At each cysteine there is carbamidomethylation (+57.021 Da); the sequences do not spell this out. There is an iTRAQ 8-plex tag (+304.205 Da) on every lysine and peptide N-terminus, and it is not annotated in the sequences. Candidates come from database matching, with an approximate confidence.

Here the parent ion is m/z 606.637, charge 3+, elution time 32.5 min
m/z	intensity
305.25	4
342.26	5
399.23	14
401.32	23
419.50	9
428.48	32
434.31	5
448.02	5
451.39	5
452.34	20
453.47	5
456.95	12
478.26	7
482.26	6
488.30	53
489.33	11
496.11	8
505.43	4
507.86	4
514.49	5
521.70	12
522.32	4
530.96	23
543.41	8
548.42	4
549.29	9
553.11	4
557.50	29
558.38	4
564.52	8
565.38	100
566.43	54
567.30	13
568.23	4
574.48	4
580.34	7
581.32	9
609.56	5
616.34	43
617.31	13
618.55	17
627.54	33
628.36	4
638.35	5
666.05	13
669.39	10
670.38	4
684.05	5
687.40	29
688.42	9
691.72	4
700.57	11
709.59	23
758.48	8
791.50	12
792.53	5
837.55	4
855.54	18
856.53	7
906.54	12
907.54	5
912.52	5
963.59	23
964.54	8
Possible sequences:
  M[Oxidation]IPEDGPAAQSPER (prob. 0.99)
PTMs: oxidation on M1
Theoretical neutral mass: 1816.8932 Da
Backbone bonds with an ion: 10 of 13
Fragment matches:
565.38 → b2
488.30 → y4
616.34 → y5
627.54 → y12^2
428.48 → y8^2
557.50 → b8-H2O^2
687.40 → y6
709.59 → b11^2
530.96 → b7^2
963.59 → b6
401.32 → y3
452.34 → b1
855.54 → y8
618.55 → y12-H2O^2
666.05 → b10^2
617.31 → y5 13C
791.50 → b4
456.95 → y9^2
906.54 → b5
489.33 → y4 13C
700.57 → b11-H2O^2
669.39 → y6-H2O
688.42 → y6 13C
758.48 → y7
964.54 → b6 13C
856.53 → y8 13C
453.47 → b1 13C
907.54 → b5 13C
514.49 → y10^2
792.53 → b4 13C
684.05 → y13^2
912.52 → y9

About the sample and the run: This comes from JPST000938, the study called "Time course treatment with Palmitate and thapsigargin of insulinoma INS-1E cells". The sample was prepared from Rattus rattus. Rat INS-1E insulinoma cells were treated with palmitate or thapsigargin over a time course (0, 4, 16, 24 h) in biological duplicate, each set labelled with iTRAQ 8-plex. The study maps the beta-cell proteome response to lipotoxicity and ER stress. Sample conditions: material: INS-1E insulinoma cells; strain: INS-1E. The sample was digested using trypsin. The spectra come from LTQ Orbitrap Velos, and fragmentation was by CID. The fragment scans are low resolution (about ±0.5 m/z).